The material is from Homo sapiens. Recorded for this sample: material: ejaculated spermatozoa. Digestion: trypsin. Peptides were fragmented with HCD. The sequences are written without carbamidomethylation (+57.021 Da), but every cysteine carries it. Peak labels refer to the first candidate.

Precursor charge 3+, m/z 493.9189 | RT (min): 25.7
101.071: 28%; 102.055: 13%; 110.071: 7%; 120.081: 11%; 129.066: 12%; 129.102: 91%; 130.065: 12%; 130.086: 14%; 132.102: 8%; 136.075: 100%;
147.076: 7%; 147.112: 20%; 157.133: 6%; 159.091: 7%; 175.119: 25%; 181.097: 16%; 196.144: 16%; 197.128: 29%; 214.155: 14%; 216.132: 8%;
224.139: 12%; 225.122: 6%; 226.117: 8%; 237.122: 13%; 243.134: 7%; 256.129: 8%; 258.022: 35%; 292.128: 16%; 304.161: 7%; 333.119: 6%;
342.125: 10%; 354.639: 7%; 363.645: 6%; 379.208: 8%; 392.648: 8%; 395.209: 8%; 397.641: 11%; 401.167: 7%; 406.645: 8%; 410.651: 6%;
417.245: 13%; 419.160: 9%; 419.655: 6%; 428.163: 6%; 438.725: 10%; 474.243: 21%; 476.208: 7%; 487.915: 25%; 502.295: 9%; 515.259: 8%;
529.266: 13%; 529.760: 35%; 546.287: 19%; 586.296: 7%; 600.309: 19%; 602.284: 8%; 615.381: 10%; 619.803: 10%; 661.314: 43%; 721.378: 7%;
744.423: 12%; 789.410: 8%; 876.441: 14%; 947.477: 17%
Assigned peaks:
101.071 a1
102.055 imm(E)
136.075 imm(Y)
175.119 y1
214.155 a2
216.132 internal-SK
224.139 b2-H2O
225.122 b2-NH3
243.134 internal-EL
292.128 internal-YQ
304.161 y2
395.209 y6²⁺
417.245 y3
438.725 y7²⁺
474.243 y8²⁺
487.915 parent-H2O³⁺
515.259 b4-H2O
529.266 y4-NH3
529.760 y9-NH3²⁺
546.287 y4
586.296 b5-H2O
619.803 y10²⁺
661.314 y5
789.410 y6
876.441 y7
947.477 y8
Sequence: QLYQASKDELER - very strong, 99%
Mods: none | Formula: C63H102N18O23 | Calculated mass: 1478.7365 Da | Precursor mass error: -1.1 ppm | Cleavages seen: 9 of 11 | From protein: Coiled-coil domain-containing protein 136 (CCDC136, Q96JN2) | Measured neutral mass: 1478.735 Da | Stretches of unproven order: Q1-L2, Y3-Q4